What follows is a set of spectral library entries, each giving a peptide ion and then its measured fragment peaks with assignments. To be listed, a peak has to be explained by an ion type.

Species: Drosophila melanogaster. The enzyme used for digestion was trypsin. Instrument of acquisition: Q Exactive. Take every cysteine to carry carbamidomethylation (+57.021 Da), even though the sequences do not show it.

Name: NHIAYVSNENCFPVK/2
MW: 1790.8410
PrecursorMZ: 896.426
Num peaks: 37
110.07 9 Imm-H
120.08 2 Imm-F
129.10 1 y1-18
130.09 2 y1-17
147.11 7 y1
169.13 4 int PV-28
197.13 2 int PV
223.15 2 int HI-28
224.11 5 a2
235.08 37 b2-17
251.15 1 int HI
252.11 100 b2
325.22 2 y3-18
343.23 20 y3
347.18 7 b3-18
348.17 6 b3-17
365.19 55 b3
419.20 7 b4-17
436.23 22 b4
490.30 5 y4
571.29 3 a5
582.26 7 b5-17
599.29 14 b5
650.33 2 y5
651.77 2 b11^2
681.34 2 b6-17
698.36 11 b6
764.37 5 y6
839.39 2 y14^2
893.41 3 y7
1007.46 2 y8
1094.49 33 y9
1193.57 15 y10
1356.61 16 y11
1427.66 60 y12
1449.63 2 b12
1540.73 9 y13
Match confidence: high, 99%

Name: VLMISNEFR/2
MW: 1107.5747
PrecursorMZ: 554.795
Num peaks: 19
102.06 4 Imm-E
104.05 10 Imm-M
120.08 42 Imm-F
158.09 2 y1-17
175.12 15 y1
185.16 68 a2
201.12 2 int IS
213.16 53 b2
217.14 22 int LM-28
245.13 4 int LM
305.16 2 y2-17
322.19 17 y2
344.20 8 b3
565.27 4 y4
652.30 73 y5
765.39 58 y6
878.42 2 y7-18
896.43 100 y7
1009.51 7 y8
Match confidence: high, 99%

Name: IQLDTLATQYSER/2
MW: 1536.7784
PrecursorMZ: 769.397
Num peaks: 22
101.07 2 Imm-Q
136.08 3 Imm-Y
175.12 10 y1
214.15 5 a2
225.12 13 b2-17
229.12 3 int LD
242.15 70 b2
330.16 5 int LDT
355.23 5 b3
357.18 4 int QLD
391.19 4 y3
470.26 2 b4
554.26 11 y4
682.31 4 y5
703.84 3 y12-18^2
783.36 40 y6
854.40 74 y7
967.48 36 y8
1068.53 24 y9
1183.55 55 y10
1279.61 6 y11-17
1296.65 100 y11
Match confidence: high, 99%

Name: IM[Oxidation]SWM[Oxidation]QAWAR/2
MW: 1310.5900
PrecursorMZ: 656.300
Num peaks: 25
175.12 16 y1
197.13 13 b2-64
246.16 21 y2
261.13 40 b2
284.16 3 b3-64
330.15 6 b3-18
348.16 12 b3
415.21 2 y3-17
421.15 3 int M[Oxidation]SW
432.24 23 y3
503.27 18 y4
591.25 3 y9-17^2
599.76 3 y9^2
614.31 3 y5-17
624.30 8 precursor-64^2
631.33 32 y5
647.79 2 precursor-17^2
714.37 29 y6-64
778.37 37 y6
900.45 20 y7-64
964.44 15 y7
987.48 100 y8-64
1034.45 4 y8-17
1051.47 70 y8
1134.51 3 y9-64
Match confidence: high, 99%

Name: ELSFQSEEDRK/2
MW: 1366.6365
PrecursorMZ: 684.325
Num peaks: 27
102.06 7 a1
120.08 42 Imm-F
129.10 15 y1-18
147.11 7 y1
183.11 7 int LS-18
201.12 15 int LS
207.11 23 int SF-28
215.14 56 a2
225.12 14 b2-18
235.11 4 int SF
243.13 22 b2
276.14 6 int FQ
303.21 24 y2
312.16 27 b3-18
330.17 7 b3
437.21 6 y7-18^2
437.70 16 y7-17^2
519.74 23 y8^2
547.28 9 y4
563.27 42 y9^2
675.31 61 precursor-18^2
763.36 100 y6
873.40 8 y7-18
874.39 17 y7-17
891.42 49 y7
1038.47 27 y8
1125.53 60 y9
Match confidence: high, 99%

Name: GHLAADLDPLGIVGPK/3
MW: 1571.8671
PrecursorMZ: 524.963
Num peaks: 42
110.07 6 Imm-H
127.09 3 int GP-28
130.09 2 y1-17
147.11 4 y1
155.08 1 int GP
157.13 1 int LA-28
167.09 5 a2
171.11 1 int LG
183.15 17 int PL-28
185.09 3 int DP-28
185.13 1 int LA
195.09 28 b2
201.12 3 int DL-28
211.14 6 int PL
213.09 1 int DP
226.16 3 y2-18
229.12 4 int DL
244.17 9 y2
251.15 1 int HL
268.17 6 int PLG
283.18 1 y3-18
290.16 3 b3-18
301.19 24 y3
308.17 27 b3
344.14 1 int DLD
371.19 3 int LAAD
379.21 14 b4
381.25 4 int PLGI
400.26 15 y4
422.25 2 a5
450.25 9 b5
513.34 3 y5
547.26 2 b6-18
565.27 43 b6
570.36 71 y6
650.36 2 a7
678.36 15 b7
683.44 32 y7
775.37 2 b8-18
780.50 100 y8
793.39 26 b8
895.52 2 y9
Match confidence: high, 99%